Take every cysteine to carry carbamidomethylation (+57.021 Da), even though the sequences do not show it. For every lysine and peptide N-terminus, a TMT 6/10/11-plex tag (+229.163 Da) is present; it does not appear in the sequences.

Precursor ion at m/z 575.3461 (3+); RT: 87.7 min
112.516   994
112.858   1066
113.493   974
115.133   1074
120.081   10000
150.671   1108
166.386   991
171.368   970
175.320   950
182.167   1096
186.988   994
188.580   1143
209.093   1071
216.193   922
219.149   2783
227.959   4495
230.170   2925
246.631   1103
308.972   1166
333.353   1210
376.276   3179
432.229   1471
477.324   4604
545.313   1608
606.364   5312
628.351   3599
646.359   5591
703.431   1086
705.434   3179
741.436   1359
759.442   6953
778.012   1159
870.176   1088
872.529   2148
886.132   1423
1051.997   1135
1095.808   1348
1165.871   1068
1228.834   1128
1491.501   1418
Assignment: DSLTLIFVETK, probability 0.99
Modified residues: only the fixed ones | Formula: C74[13C]8H136N14[15N]2O23 | Calculated monoisotopic mass: 1723.0173 Da | Precursor mass error: -0.5 ppm | Matched intensity: 60% | Backbone bonds with an ion: 9 of 10 | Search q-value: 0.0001 | Precursor neutral mass: 1723.016 Da | Stretches of unproven order: D1-S2
Explained peaks: {"imm F": 120.081, "cleaved tag": 230.170, "y_1+": 376.276, "b_2+": 432.229, "y_2+": 477.324, "b_3+": 545.313, "y_3+": 606.364, "b_4-H2O+": 628.351, "b_4+": 646.359, "y_4+": 705.434, "b_5-H2O+": 741.436, "b_5+": 759.442, "b_6+": 872.529}

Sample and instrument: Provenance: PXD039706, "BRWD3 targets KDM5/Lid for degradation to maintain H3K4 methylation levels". Sample from Drosophila melanogaster. Conditions of this sample: material: embryos; time: 18-24 h after egg laying; extract: anti-HA immunoprecipitation; mixed conditions: BRWD3-HA IP and Oregon-R control IP, 3 replicates each. Peptides were generated by digestion with trypsin. Spectra were acquired by HCD fragmentation; the instrument was Orbitrap Fusion.